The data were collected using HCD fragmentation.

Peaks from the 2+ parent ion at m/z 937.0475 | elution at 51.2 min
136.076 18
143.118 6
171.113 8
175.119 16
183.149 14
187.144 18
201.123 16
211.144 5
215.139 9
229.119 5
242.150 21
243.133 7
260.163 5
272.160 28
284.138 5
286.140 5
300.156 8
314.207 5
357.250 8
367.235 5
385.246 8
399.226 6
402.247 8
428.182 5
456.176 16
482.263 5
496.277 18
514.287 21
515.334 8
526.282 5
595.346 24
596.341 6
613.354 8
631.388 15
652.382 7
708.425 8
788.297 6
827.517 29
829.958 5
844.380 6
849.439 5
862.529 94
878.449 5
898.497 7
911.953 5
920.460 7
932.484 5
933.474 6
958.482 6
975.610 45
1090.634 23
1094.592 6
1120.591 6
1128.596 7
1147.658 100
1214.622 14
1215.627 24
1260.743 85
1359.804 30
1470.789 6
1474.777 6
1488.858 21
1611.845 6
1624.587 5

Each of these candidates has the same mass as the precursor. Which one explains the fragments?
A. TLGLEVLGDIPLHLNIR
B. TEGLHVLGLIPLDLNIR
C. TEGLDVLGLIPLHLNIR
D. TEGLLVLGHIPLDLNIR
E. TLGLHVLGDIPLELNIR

Selected: A, TLGLEVLGDIPLHLNIR.

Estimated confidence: 99%
Marked peaks: [(175.12, "y1+"), (402.25, "y3+"), (515.33, "y4+"), (652.38, "y5+"), (862.53, "y7+"), (975.61, "y8+"), (1090.63, "y9+"), (1147.66, "y10+"), (1260.74, "y11+"), (1359.80, "y12+"), (1488.86, "y13+"), (215.14, "b2+"), (272.16, "b3+"), (385.25, "b4+"), (514.29, "b5+"), (613.35, "b6+"), (898.50, "b9+"), (367.24, "b4-H2O+"), (496.28, "b5-H2O+"), (595.35, "b6-H2O+"), (708.43, "b7-H2O+"), (187.14, "a2+"), (357.25, "a4+"), (143.12, "internal LG-CO"), (171.11, "internal LG"), (183.15, "internal IP-CO"), (201.12, "internal EV-CO"), (211.14, "internal IP"), (229.12, "internal EV"), (243.13, "internal LE"), (286.14, "internal LGD"), (300.16, "internal GLE"), (399.23, "internal GLEV")]